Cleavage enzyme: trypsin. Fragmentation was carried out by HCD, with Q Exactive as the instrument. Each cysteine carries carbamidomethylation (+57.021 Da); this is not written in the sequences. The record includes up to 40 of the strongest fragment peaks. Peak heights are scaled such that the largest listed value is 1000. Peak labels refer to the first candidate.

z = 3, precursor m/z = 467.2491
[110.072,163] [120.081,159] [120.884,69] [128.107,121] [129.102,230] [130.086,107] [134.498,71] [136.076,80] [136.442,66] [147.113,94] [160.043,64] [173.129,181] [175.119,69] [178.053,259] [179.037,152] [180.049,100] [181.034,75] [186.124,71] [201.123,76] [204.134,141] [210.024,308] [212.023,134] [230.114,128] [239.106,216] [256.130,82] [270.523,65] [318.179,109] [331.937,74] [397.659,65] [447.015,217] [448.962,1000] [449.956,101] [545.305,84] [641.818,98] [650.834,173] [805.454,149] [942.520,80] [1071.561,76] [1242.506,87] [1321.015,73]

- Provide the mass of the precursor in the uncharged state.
  It comes to 1398.725 Da, via (m/z − 1.00728) × 3.

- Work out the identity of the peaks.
  y1 +K	147.113
y2 +G	204.134
y3 +N	318.179
y5 +NL	545.305
y7 +FI	805.454
y8 +H	942.520
y9 +E	1071.561
y11^2 +TQ	650.834
b2 +VT	201.123
y1-18	129.102
y1-17	130.086
y2-18	186.124
a2	173.129
H immonium	110.072
F immonium	120.081

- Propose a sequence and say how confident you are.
    VTQEHFINLNGK - 0.99

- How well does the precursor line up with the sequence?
  Since the calculated m/z is 467.2491, the error works out to -0.1 ppm.

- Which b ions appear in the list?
  b2.